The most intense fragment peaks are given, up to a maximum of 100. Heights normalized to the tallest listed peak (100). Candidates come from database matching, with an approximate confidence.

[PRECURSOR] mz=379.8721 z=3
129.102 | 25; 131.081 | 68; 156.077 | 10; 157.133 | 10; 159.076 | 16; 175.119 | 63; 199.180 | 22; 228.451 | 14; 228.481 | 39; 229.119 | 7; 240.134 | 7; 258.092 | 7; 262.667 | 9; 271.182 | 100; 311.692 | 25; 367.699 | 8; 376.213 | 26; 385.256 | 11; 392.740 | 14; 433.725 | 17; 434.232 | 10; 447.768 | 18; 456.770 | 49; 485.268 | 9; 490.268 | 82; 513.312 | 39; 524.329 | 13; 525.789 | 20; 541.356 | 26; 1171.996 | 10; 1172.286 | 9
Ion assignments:
| m/z | ion |
|---|---|
| 175.119 | y1 |
| 311.692 | y4^2 |
| 376.213 | y5^2 |
| 433.725 | y6^2 |
| 490.268 | y7^2 |
| 525.789 | y8^2 |
| 159.076 | b2 |
| 367.699 | y5-NH3^2 |
| 131.081 | a2 |
| 229.119 | int(LD) |
Proposed peptide: SALDEYRKR
Confidence in the match: near certain, 99%
Mods: none; Molecular formula: C48H80N16O16; Precursor error: +0.6 ppm; Bonds covered: 6 of 8; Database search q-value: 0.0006; From protein: Active regulator of SIRT1 (RPS19BP1, Q86WX3); Taxon: Homo sapiens; Neutral mass: 1136.594 Da

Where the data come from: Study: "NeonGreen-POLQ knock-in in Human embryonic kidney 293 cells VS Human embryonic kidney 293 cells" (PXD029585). Taxonomy: Homo sapiens. The digestion used trypsin. Precursors were fragmented using HCD; instrument: Orbitrap Exploris 480.